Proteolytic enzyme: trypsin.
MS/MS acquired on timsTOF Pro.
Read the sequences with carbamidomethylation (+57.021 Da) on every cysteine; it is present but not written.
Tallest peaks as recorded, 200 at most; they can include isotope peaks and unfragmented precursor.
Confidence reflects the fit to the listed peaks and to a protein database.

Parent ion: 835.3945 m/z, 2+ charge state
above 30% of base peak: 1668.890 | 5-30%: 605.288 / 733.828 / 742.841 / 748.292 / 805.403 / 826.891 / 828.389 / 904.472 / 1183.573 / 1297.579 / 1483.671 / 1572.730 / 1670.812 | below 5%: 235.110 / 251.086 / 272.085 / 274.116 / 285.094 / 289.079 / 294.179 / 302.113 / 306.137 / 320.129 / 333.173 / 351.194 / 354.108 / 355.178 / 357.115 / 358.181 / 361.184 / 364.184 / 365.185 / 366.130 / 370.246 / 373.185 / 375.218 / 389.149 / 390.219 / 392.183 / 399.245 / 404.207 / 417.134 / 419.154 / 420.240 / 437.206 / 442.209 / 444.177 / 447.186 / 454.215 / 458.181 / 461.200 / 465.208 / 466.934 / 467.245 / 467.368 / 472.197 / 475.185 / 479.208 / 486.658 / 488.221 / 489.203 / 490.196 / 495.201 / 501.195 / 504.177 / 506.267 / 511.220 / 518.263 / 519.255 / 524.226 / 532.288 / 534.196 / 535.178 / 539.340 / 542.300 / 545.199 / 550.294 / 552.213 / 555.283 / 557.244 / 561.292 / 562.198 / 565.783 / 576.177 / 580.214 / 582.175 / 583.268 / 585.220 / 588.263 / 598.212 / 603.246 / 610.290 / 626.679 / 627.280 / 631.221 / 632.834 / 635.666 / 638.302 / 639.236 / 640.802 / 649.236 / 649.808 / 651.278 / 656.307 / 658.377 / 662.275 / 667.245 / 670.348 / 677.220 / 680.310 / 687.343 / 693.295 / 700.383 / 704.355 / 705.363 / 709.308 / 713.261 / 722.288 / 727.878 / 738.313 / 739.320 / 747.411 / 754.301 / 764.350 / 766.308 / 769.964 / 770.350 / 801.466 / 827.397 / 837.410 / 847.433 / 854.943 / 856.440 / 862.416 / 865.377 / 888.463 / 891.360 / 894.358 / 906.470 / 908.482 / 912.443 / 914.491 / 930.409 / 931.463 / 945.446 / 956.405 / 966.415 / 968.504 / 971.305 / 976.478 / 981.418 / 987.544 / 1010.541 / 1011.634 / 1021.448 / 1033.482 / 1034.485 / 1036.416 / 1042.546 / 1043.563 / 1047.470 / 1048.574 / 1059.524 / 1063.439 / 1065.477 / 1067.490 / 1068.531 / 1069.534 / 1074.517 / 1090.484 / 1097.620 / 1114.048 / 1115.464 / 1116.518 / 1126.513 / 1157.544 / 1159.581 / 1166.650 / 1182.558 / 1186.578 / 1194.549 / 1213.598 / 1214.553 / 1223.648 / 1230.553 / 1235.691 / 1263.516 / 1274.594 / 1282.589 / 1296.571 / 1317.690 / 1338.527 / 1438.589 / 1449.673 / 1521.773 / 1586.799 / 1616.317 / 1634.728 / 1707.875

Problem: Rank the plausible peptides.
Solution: VSWDN[Deamidated]YVTVSNADAK
Match confidence: 0.95
Other possibilities: none

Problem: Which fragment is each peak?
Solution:
333.17: y(3)
404.21: y(4)
518.26: y(5)
605.29: y(6)
704.36: y(7)
805.40: y(8)
904.47: y(9)
1182.56: y(11)
1297.58: y(12)
1483.67: y(13)
373.19: b(3)
488.22: b(4)
603.25: b(5)
766.31: b(6)
865.38: b(7)
966.42: b(8)
1065.48: b(9)
588.26: y(6)-NH3
687.34: y(7)-NH3
583.27: y(11)-NH3++
733.83: y(13)-NH3++
355.18: b(3)-H2O
585.22: b(5)-H2O
748.29: b(6)-H2O
1047.47: b(9)-H2O
738.31: a(6)
826.89: precursor-NH3++
364.18: internal YVT
827.40: precursor-NH3++ 13C